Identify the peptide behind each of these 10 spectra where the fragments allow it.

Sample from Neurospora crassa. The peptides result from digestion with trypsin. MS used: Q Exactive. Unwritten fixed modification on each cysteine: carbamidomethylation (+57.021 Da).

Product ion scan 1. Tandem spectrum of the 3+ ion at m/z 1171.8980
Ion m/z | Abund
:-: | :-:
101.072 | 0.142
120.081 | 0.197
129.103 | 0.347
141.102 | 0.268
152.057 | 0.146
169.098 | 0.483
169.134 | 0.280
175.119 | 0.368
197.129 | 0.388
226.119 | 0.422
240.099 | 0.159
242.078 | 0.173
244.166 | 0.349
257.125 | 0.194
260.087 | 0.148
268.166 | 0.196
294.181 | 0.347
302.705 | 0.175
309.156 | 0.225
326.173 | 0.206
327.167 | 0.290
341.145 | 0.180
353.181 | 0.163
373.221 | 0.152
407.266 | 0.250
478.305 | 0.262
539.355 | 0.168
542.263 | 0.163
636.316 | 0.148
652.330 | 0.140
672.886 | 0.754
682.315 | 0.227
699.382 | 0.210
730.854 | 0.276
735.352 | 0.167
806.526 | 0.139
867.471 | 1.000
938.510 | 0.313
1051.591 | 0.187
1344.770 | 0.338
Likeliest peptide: DGSVAPS[Phospho]TITNFTETPQPSSAPPVLAPAPTQPTR isolated at M+1 (very low, 15%) / DGSVAPSTITN[Deamidated]FTETPQPS[Phospho]SAPPVLAPAPTQPTR (very low, 10%) / DGSVAPSTITNFTET[Phospho]PQPSSAPPVLAPAPTQPTR isolated at M+1 (very low, 10%) / DGSVAPST[Phospho]ITNFTETPQPSSAPPVLAPAPTQPTR isolated at M+1 (very low, 5%) / something else (low, 60%)
Observed mass: 3512.672 Da (M+1 peak)
Peak labels (first sequence): [(175.12, "y1"), (373.22, "y3"), (699.38, "y6"), (867.47, "y8"), (938.51, "y9"), (1051.59, "y10"), (1344.77, "y13"), (672.89, "y13²⁺"), (260.09, "b3"), (242.08, "b3-H2O"), (341.15, "b4-H2O"), (268.17, "internal VAP"), (294.18, "internal PPV"), (309.16, "internal TPQ-H2O"), (327.17, "internal TPQ"), (353.18, "internal SAPP"), (407.27, "internal PPVL"), (478.31, "internal PPVLA"), (101.07, "Imm-Q"), (120.08, "Imm-F")]

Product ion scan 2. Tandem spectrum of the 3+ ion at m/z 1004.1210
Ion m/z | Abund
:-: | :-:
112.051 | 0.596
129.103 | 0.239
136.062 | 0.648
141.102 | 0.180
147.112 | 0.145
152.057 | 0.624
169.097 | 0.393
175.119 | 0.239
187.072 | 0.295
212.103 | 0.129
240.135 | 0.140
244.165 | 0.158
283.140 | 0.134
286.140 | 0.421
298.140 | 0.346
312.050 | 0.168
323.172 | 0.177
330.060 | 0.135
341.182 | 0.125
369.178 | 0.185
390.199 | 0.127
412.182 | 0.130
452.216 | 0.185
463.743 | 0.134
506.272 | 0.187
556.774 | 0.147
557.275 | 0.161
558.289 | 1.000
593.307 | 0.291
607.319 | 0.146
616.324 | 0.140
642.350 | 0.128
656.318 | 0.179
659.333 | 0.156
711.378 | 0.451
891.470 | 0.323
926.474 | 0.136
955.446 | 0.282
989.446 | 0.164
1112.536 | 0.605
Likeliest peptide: KRDELS[Phospho]PTPAAT[Phospho]PAEATPNGNATPANEK isolated at M+2 (low, 40%) / KRDELS[Phospho]PT[Phospho]PAATPAEATPNGNATPANEK isolated at M+2 (very low, 35%) / KRDELS[Phospho]PTPAATPAEAT[Phospho]PNGNATPANEK isolated at M+2 (very low, 10%) / something else (very low, 15%)
Positional isomers that this scan does not fully resolve.
Observed mass: 3009.341 Da (M+2 peak)
Peak labels (first sequence): [(147.11, "y1"), (390.20, "y3"), (558.29, "y5"), (659.33, "y6"), (1112.54, "y11"), (556.77, "y11²⁺"), (642.35, "b5"), (129.10, "y1-H2O"), (711.38, "b6-H3PO4"), (989.45, "b8-H2O"), (240.14, "internal PAA"), (283.14, "internal PAN"), (298.14, "internal PAE"), (341.18, "internal TPAA"), (369.18, "internal PAEA"), (412.18, "internal PANE"), (557.28, "y11²⁺ iso1")]

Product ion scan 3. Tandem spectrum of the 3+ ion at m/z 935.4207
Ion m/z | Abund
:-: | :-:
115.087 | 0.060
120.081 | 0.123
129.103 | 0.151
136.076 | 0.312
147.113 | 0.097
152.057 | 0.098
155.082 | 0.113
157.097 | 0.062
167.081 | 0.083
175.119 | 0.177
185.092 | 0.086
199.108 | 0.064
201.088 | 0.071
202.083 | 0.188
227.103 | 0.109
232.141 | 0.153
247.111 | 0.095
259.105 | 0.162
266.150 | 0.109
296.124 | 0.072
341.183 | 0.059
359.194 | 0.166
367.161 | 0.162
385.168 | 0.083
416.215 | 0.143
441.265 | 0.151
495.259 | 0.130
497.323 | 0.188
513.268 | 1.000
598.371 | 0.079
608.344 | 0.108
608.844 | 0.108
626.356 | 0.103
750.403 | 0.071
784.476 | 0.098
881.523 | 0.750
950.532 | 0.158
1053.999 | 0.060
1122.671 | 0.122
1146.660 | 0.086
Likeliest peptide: AES[Phospho]PSDRS[Phospho]PDSEYVGALPSVTPPKR isolated at M+2 (very low, 35%) / AES[Phospho]PSDRSPDS[Phospho]EYVGALPSVTPPKR isolated at M+2 (very low, 10%) / AES[Phospho]PS[Phospho]DRSPDSEYVGALPSVTPPKR isolated at M+2 (very low, 10%) / AESPS[Phospho]DRS[Phospho]PDSEYVGALPSVTPPKR isolated at M+2 (very low, 10%) / something else (very low, 35%)
Positional isomers that this scan does not fully resolve.
Observed mass: 2803.240 Da (M+2 peak)
Peak labels (first sequence): [(175.12, "y1"), (497.32, "y4"), (598.37, "y5"), (784.48, "y7"), (881.52, "y8"), (441.27, "y8²⁺"), (1122.67, "y11"), (201.09, "b2"), (367.16, "b4-H3PO4"), (136.08, "Imm-Y")]

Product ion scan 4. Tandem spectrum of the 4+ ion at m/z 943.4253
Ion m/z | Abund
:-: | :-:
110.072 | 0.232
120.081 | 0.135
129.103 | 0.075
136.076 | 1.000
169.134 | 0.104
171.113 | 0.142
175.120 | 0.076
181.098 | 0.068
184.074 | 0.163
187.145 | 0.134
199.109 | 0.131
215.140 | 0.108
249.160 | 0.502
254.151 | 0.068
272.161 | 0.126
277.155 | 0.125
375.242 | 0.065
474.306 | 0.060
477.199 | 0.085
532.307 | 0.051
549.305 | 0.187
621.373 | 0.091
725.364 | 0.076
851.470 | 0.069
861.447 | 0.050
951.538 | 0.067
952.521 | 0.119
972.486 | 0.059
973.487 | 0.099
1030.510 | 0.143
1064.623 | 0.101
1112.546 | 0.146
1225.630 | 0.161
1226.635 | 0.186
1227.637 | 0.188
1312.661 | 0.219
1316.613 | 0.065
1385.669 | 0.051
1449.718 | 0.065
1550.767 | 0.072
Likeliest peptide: IYPTYDFTHCLCDSFEGITHSLCTTEFVLSR isolated at M+1 (high, 90%)
Chemical formula: C167H245N41O53S3 | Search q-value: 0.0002 | Observed mass: 3769.672 Da (M+1 peak)
Peak labels: [(175.12, "y1"), (375.24, "y3"), (474.31, "y4"), (621.37, "y5"), (851.47, "y7"), (952.52, "y8"), (1112.55, "y9"), (1225.63, "y10"), (1312.66, "y11"), (1449.72, "y12"), (725.36, "y12²⁺"), (1550.77, "y13"), (1316.61, "y22²⁺"), (277.16, "b2"), (249.16, "a2"), (171.11, "internal GI"), (181.10, "internal PT-H2O"), (187.15, "internal IT-CO"), (199.11, "internal PT"), (215.14, "internal IT"), (254.15, "internal GIT-H2O"), (272.16, "internal GIT"), (477.20, "internal PTYD"), (110.07, "Imm-H"), (120.08, "Imm-F"), (136.08, "Imm-Y"), (1226.64, "y10 iso1"), (1227.64, "y10 iso2")]

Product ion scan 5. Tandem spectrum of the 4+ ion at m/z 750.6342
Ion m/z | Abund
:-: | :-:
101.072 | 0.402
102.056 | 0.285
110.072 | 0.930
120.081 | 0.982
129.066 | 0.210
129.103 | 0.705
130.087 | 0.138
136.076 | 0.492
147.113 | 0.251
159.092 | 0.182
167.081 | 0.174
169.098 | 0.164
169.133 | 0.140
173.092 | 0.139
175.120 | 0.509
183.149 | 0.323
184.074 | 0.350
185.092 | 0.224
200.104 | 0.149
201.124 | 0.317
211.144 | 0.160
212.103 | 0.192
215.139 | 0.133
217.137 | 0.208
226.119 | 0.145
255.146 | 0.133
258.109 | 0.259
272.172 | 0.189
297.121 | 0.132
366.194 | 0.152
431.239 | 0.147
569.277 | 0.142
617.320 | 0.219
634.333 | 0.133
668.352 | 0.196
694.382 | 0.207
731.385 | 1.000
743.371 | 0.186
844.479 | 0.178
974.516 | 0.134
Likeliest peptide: TRAPS[Phospho]RLSQHTVAPSVGAQELPSFGAPR isolated at M+2 (very low, 25%) / TRAPSRLSQHT[Phospho]VAPSVGAQELPSFGAPR isolated at M+2 (very low, 20%) / T[Phospho]RAPSRLSQHTVAPSVGAQELPSFGAPR isolated at M+2 (very low, 20%) / TRAPSRLS[Phospho]QHTVAPSVGAQELPSFGAPR isolated at M+2 (very low, 20%)
Positional isomers that this scan does not fully resolve.
Observed mass: 2998.508 Da (M+2 peak)
Peak labels (first sequence): [(175.12, "y1"), (272.17, "y2"), (634.33, "y6"), (731.39, "y7"), (366.19, "y7²⁺"), (844.48, "y8"), (297.12, "b5²⁺"), (743.37, "b13²⁺"), (255.15, "y2-NH3"), (694.38, "b13-H3PO4²⁺"), (129.07, "internal GA"), (167.08, "internal PS-H2O"), (169.10, "internal AP"), (183.15, "internal LP-CO"), (185.09, "internal PS"), (200.10, "internal AQ"), (201.12, "internal LS"), (211.14, "internal LP"), (226.12, "internal GAP"), (258.11, "internal QE"), (101.07, "Imm-Q"), (102.06, "Imm-E"), (110.07, "Imm-H"), (120.08, "Imm-F")]

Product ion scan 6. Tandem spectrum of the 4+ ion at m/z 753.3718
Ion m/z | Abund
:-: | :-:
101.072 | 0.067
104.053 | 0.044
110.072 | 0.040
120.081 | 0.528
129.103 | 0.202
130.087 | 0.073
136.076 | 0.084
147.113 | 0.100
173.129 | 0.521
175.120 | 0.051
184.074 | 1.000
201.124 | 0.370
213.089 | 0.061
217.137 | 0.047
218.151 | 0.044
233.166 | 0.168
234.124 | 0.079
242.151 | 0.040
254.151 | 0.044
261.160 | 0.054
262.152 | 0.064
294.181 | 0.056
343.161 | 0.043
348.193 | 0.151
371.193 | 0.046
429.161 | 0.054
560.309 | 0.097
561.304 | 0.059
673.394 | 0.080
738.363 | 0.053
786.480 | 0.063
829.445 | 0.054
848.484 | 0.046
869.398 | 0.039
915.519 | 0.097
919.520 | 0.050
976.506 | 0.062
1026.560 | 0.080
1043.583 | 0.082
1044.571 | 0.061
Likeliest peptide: SLSQKVDAFLPDTDKFFAEMAQNMFK isolated at M+2 (high, 90%)
Chemical formula: C136H206N32O41S2 | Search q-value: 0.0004 | Observed mass: 3009.458 Da (M+2 peak)
Peak labels: [(147.11, "y1"), (294.18, "y2"), (738.36, "y6"), (869.40, "y7"), (201.12, "b2"), (829.45, "b8"), (976.51, "b9"), (129.10, "y1-H2O"), (130.09, "y1-NH3"), (371.19, "b7-NH3²⁺"), (173.13, "a2"), (429.16, "internal PDTD"), (101.07, "Imm-Q"), (104.05, "Imm-M"), (120.08, "Imm-F")]

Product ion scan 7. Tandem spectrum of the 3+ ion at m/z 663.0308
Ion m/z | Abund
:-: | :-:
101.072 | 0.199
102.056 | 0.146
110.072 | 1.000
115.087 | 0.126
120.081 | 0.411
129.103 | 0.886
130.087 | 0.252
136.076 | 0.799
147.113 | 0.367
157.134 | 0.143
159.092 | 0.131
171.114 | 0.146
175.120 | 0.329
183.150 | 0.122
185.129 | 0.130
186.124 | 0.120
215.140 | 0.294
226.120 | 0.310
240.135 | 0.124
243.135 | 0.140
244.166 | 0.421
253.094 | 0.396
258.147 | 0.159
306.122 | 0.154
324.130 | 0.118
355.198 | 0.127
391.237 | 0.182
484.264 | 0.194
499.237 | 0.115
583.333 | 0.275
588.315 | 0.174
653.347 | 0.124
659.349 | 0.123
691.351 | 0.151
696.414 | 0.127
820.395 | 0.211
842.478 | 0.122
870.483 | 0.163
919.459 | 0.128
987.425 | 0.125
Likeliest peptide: RGQAAVLSSPQYVAALEPK isolated at M+2 (moderate, 80%) / RGQAAVLSSPQ[Deamidated]YVAALEPK isolated at M+1 (very low, 5%)
The extra dalton could be deamidation or an isotope peak.
Observed mass: 1986.071 Da (M+2 peak)
Peak labels (first sequence): [(147.11, "y1"), (244.17, "y2"), (484.26, "b5"), (583.33, "b6"), (696.41, "b7"), (870.48, "b9"), (129.10, "y1-H2O"), (130.09, "y1-NH3"), (355.20, "y3-H2O"), (101.07, "Imm-Q"), (102.06, "Imm-E"), (136.08, "Imm-Y")]

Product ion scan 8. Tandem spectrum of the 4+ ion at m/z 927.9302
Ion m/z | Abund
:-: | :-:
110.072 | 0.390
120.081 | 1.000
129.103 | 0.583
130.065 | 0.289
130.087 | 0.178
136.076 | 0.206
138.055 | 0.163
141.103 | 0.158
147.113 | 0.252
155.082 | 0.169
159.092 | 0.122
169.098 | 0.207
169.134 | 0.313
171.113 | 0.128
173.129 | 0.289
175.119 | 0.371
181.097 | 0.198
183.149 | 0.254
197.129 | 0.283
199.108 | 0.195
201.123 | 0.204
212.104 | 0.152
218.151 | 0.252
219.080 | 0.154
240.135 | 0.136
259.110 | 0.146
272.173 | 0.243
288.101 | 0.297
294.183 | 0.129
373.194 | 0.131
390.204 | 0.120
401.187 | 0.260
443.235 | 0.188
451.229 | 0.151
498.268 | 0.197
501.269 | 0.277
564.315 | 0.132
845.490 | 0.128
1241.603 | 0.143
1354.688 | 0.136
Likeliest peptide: LRELYAVATDEDGFPNHDLNDLDTRPAS[Phospho]PGEAK isolated at M+2 (low, 50%) / LRELYAVATDEDGFPNHDLNDLDT[Phospho]RPASPGEAK isolated at M+2 (very low, 5%) / something else (low, 45%)
Positional isomers that this scan does not fully resolve.
Observed mass: 3707.692 Da (M+2 peak)
Peak labels (first sequence): [(147.11, "y1"), (218.15, "y2"), (501.27, "y5"), (845.49, "b7"), (129.10, "y1-H2O"), (130.09, "y1-NH3"), (201.12, "y2-NH3"), (498.27, "y10-H3PO4²⁺"), (1241.60, "b22-NH3²⁺"), (110.07, "Imm-H"), (120.08, "Imm-F"), (136.08, "Imm-Y")]

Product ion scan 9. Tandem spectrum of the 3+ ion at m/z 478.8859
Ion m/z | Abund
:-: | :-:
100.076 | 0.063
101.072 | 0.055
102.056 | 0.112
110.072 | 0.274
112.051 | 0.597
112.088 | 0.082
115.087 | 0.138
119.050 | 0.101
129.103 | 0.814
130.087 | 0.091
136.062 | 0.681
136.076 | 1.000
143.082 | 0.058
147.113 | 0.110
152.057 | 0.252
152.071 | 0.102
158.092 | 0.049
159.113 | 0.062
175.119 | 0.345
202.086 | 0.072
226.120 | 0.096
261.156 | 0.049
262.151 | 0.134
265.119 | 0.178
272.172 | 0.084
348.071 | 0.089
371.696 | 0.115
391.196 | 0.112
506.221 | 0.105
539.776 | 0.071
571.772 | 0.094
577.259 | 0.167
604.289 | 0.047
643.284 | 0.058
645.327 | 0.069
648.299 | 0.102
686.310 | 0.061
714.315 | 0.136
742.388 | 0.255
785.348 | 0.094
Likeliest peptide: ANDRDAAAAADESR isolated at M+2 (very high, 99%)
Chemical formula: C54H89N21O25 | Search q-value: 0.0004 | Observed mass: 1433.636 Da (M+2 peak)
Peak labels: [(175.12, "y1"), (262.15, "y2"), (391.20, "y3"), (506.22, "y4"), (577.26, "y5"), (648.30, "y6"), (643.28, "b6"), (714.32, "b7"), (785.35, "b8"), (158.09, "a2"), (102.06, "Imm-E"), (112.09, "Imm-R-NH3")]

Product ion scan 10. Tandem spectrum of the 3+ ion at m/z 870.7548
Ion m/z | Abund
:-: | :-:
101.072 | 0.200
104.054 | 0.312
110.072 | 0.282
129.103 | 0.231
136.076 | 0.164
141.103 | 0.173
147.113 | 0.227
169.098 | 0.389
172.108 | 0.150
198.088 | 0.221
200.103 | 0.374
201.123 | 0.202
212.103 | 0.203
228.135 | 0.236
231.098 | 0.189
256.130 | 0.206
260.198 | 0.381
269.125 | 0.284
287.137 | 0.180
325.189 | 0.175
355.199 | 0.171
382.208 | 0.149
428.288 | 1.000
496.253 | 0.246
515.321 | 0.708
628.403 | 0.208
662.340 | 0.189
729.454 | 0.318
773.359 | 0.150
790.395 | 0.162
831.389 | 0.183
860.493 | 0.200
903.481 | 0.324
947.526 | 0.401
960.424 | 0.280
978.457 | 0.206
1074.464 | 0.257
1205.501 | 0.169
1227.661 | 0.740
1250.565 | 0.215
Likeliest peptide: AITHGMGYENMTEVQSMTISPALK isolated at M+1 (very high, 98%)
Chemical formula: C111H181N29O37S3 | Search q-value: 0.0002 | Observed mass: 2609.243 Da (M+1 peak)
Peak labels: [(147.11, "y1"), (260.20, "y2"), (428.29, "y4"), (515.32, "y5"), (628.40, "y6"), (729.45, "y7"), (860.49, "y8"), (947.53, "y9"), (831.39, "b8"), (960.42, "b9"), (1074.46, "b10"), (1205.50, "b11"), (129.10, "y1-H2O"), (141.10, "internal PA-CO"), (169.10, "internal PA"), (201.12, "internal IS"), (228.14, "internal VQ"), (231.10, "internal TE"), (256.13, "internal SPA"), (101.07, "Imm-Q"), (104.05, "Imm-M"), (110.07, "Imm-H"), (136.08, "Imm-Y")]